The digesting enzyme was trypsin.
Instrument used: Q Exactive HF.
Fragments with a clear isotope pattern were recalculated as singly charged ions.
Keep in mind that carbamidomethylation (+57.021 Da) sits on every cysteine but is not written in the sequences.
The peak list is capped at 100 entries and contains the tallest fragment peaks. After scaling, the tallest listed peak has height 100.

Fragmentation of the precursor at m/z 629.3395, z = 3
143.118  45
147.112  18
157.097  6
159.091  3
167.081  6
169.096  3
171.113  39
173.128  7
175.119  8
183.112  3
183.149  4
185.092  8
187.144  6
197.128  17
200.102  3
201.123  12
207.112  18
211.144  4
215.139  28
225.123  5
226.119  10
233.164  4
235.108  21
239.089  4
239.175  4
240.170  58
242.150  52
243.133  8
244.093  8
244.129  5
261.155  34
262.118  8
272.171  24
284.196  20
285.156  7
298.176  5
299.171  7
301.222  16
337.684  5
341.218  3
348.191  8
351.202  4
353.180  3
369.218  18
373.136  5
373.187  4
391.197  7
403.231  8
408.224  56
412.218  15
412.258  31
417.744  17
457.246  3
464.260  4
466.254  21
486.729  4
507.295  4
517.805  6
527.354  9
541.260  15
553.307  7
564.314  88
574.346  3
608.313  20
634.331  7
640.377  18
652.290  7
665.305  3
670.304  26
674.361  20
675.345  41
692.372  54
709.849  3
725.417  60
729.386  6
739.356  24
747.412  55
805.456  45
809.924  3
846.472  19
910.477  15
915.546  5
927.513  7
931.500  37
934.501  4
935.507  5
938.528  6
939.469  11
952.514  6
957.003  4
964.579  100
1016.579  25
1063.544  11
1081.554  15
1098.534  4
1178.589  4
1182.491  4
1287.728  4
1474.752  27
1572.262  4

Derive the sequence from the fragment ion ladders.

The precursor ion (m/z 629.3395, charge 3+) has a neutral mass of 1884.997 Da.

y-ion series, C-terminus onward, starting at 19.018 (water plus a proton):
y1 147.112: +128.094 = K
y2 261.155: +114.043 = N
y3 408.224: +147.069 = F
y4 507.295: +99.071 = V
y5 564.314: +57.019 = G
y6 692.372: +128.058 = Q
y7 805.456: +113.084 = L/I
y8 934.501: +129.045 = E
y9 1063.544: +129.043 = E
y? 1474.752: +411.208 = unidentified residues
Subtracting the last y ion from MH+: 411.25 = unidentified residues

b series, N-terminal residue first, counted from a proton (1.007):
b2 171.113: +170.106 = possibly A + V, or G + L/I
b3 284.196: +113.083 = L/I
b4 412.258: +128.062 = Q
b? 952.514: +540.256 = unidentified residues
b? 1081.554: +129.040 = E

The steps fix {170.106}LQ{411.208}EELQGVFNK, where a mass stands for residues that they leave open. Mass does not tell L from I, so L stands for either.

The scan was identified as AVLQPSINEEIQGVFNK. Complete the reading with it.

- AV: calculated 170.106, observed 170.106
- PSIN: calculated 411.212, observed 411.208
Its calculated mass is 1884.995 Da, and the precursor gives 1884.997.

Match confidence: 99%
Assignments:
143.12,a2
147.11,y1
171.11,b2
244.13,y2-NH3
261.16,y2
284.20,b3
285.16,int(QGV)
298.18,int(PSI)
299.17,int(IQG)
341.22,int(VLQ)
373.14,int(NEE)
391.20,y3-NH3
403.23,y7++
408.22,y3
412.22,int(PSIN)
412.26,b4
507.30,y4
541.26,int(PSINE)
564.31,y5
670.30,int(PSINEE)
675.35,y6-NH3
692.37,y6
805.46,y7
934.50,y8
952.51,b9
1063.54,y9
1081.55,b10
1474.75,y13